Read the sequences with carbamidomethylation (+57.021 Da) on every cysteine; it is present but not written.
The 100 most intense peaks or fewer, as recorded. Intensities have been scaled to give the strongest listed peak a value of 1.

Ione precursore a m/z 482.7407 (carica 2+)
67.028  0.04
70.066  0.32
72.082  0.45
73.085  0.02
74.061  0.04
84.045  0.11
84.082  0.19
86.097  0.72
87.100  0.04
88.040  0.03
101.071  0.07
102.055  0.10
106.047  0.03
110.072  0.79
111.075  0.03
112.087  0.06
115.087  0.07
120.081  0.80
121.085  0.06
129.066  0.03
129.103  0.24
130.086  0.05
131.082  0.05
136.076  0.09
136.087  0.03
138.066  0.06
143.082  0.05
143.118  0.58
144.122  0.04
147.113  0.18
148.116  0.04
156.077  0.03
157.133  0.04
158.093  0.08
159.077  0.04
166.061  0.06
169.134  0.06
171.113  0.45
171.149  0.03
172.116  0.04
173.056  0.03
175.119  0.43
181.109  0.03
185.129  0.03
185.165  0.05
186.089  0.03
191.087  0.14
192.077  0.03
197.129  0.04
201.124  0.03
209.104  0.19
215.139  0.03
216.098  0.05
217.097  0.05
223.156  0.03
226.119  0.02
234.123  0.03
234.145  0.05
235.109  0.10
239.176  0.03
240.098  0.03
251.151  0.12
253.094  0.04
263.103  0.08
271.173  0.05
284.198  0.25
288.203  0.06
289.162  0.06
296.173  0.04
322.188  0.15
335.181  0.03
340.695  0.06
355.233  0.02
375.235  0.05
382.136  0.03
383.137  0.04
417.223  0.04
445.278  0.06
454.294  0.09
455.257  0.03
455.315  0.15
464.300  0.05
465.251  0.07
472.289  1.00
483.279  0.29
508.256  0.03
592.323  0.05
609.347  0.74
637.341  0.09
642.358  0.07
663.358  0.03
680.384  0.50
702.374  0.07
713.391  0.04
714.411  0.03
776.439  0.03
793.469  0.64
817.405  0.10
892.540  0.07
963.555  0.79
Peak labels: 84.045 -> imm. E-18; 84.082 -> imm. K-17; 86.097 -> imm. L/I; 87.100 -> imm. L/I iso1; 88.040 -> imm. D; 101.071 -> imm. Q; 102.055 -> imm. E; 120.081 -> imm. F; 121.085 -> imm. F iso1; 129.103 -> y1-18; 130.086 -> y1-17; 147.113 -> y1; 148.116 -> y1 iso1; 235.109 -> a2; 263.103 -> b2; 445.278 -> y4; 702.374 -> y6; 817.405 -> y7
Candidates, best first: {"FDEQANIK": "98%"}
Modified residues: none
Elemental formula: C42H65N11O15
Theoretical neutral mass: 963.4662 Da
Intensity explained: 22%
Protein: Polyphosphate kinase (ppk, A0ABY3Z0C2)
Position in protein: 508-515
Species: Streptomyces rimosus
Order taken from the database: E3-Q4, A5-I7

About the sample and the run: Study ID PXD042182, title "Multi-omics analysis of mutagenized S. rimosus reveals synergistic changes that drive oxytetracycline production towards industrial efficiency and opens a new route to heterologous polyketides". The sample comes from Streptomyces rimosus subsp. rimosus. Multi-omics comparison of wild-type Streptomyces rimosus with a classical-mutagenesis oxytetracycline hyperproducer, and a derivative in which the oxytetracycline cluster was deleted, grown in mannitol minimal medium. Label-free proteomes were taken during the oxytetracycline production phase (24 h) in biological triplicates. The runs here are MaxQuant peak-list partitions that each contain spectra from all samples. Sample conditions: material: cells. The digestion used trypsin. Instrument | Q Exactive HF. The software merged each recognised isotope cluster into one peak at charge 1.